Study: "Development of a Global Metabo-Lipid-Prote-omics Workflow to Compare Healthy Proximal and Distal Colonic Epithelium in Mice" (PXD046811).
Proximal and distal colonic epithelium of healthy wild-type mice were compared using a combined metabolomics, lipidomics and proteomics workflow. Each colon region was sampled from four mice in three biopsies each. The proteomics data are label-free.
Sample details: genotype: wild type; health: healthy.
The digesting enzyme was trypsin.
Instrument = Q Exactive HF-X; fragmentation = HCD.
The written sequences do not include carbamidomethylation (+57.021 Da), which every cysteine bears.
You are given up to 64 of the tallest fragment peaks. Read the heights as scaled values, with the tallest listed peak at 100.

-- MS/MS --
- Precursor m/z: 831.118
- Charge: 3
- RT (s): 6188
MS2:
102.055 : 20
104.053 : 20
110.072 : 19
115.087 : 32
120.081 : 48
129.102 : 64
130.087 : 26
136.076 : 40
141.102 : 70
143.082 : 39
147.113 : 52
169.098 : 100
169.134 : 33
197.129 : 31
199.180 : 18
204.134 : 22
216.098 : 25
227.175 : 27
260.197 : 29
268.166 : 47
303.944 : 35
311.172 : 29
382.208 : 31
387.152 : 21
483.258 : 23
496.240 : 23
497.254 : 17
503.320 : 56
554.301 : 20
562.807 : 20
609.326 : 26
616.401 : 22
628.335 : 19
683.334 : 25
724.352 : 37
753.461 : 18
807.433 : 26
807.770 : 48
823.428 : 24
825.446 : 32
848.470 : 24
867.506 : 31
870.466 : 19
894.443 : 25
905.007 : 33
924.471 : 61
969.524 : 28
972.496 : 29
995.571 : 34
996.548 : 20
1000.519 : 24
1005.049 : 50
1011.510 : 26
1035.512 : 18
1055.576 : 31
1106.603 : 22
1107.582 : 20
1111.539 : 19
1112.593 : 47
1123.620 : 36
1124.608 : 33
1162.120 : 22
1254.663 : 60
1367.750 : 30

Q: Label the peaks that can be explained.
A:
102.055	Imm-E
104.053	Imm-M
110.072	Imm-H
129.102	y1-H2O
130.087	y1-NH3
141.102	a2
147.113	y1
169.098	b2
169.134	internal PV-CO
197.129	internal PV
199.180	internal LL-CO
216.098	internal NT
227.175	internal LL
260.197	y2
268.166	b3
311.172	internal PVN
382.208	b4
483.258	b5
503.320	y5
554.301	b6
616.401	y6
683.334	b7
753.461	y7
807.433	y22+++
807.770	y22+++ isotope
825.446	prec-NH3+++
848.470	y15++
867.506	y8
905.007	y16++
969.524	y17++
995.571	y9
996.548	y18-NH3++
1005.049	y18++
1011.510	b10
1055.576	y19++
1106.603	b11-H2O
1107.582	b11-NH3
1112.593	y20++
1123.620	y10
1124.608	b11
1162.120	y21++
1254.663	y11
1367.750	y12

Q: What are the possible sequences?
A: {"APVNTAELTNLLMQQNHIGSVIK": 0.99}
Likely also present: AAEDYGVIKTDMFQTVDLYEGK [z=3] - b2 143.082, y2 204.134, b4 387.152, y4 496.240, y5 609.326, y6 724.352, y8 924.471